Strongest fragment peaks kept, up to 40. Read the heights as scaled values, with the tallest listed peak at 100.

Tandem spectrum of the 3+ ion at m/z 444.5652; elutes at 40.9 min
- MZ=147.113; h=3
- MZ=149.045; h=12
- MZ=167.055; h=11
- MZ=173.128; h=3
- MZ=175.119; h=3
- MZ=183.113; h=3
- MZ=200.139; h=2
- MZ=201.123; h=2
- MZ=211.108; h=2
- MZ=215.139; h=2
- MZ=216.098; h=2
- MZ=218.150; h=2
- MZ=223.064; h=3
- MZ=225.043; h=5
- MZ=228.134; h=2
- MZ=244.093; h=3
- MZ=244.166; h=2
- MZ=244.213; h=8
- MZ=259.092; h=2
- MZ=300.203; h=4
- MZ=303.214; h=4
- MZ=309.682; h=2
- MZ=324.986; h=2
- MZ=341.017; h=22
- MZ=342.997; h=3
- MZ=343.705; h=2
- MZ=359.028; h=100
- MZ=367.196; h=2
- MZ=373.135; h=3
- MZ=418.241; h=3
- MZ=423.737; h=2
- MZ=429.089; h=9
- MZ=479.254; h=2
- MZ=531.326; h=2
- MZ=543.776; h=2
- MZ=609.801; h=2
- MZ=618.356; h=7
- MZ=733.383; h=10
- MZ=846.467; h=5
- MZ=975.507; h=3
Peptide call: LNEEIDSLDRK (very high)
Mods: none | Elemental formula: C55H94N16O22 | Calculated mass: 1330.6729 Da | Error: +0.7 ppm | Intensity explained: 22% | Bonds covered: 10 of 10 | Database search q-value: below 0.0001 | Protein match: Myosin heavy chain (EHI_110180, C4LU72) | Location: 1776-1786 | Protein's organism: Entamoeba histolytica | Measured neutral mass: 1330.674 Da
Ion assignments:
- MZ=147.113; h=3; assignment=y1
- MZ=149.045; h=12; assignment=unassigned
- MZ=167.055; h=11; assignment=unassigned
- MZ=173.128; h=3; assignment=unassigned
- MZ=175.119; h=3; assignment=unassigned
- MZ=183.113; h=3; assignment=unassigned
- MZ=200.139; h=2; assignment=a2
- MZ=201.123; h=2; assignment=unassigned
- MZ=211.108; h=2; assignment=b2-NH3
- MZ=215.139; h=2; assignment=unassigned
- MZ=216.098; h=2; assignment=unassigned
- MZ=218.150; h=2; assignment=unassigned
- MZ=223.064; h=3; assignment=unassigned
- MZ=225.043; h=5; assignment=unassigned
- MZ=228.134; h=2; assignment=b2
- MZ=244.093; h=3; assignment=unassigned
- MZ=244.166; h=2; assignment=unassigned
- MZ=244.213; h=8; assignment=unassigned
- MZ=259.092; h=2; assignment=unassigned
- MZ=300.203; h=4; assignment=unassigned
- MZ=303.214; h=4; assignment=y2
- MZ=309.682; h=2; assignment=y5^2
- MZ=324.986; h=2; assignment=unassigned
- MZ=341.017; h=22; assignment=unassigned
- MZ=342.997; h=3; assignment=unassigned
- MZ=343.705; h=2; assignment=unassigned
- MZ=359.028; h=100; assignment=unassigned
- MZ=367.196; h=2; assignment=y6^2
- MZ=373.135; h=3; assignment=internal-NEE
- MZ=418.241; h=3; assignment=y3
- MZ=423.737; h=2; assignment=y7^2
- MZ=429.089; h=9; assignment=unassigned
- MZ=479.254; h=2; assignment=y8-H2O^2
- MZ=531.326; h=2; assignment=y4
- MZ=543.776; h=2; assignment=y9-H2O^2
- MZ=609.801; h=2; assignment=y10^2
- MZ=618.356; h=7; assignment=y5
- MZ=733.383; h=10; assignment=y6
- MZ=846.467; h=5; assignment=y7
- MZ=975.507; h=3; assignment=y8

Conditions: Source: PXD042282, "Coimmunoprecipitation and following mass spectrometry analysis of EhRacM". Organism of origin: Entamoeba histolytica HM-1:IMSS. The sample: strain: HM-1:IMSS; material: trophozoites; genotype: HA-EhRacM overexpression; treatment: DSP crosslinking; medium: BIS medium; extract: anti-HA co-immunoprecipitation eluate. The digest was prepared with trypsin. For these measurements the instrument was Orbitrap Fusion Lumos.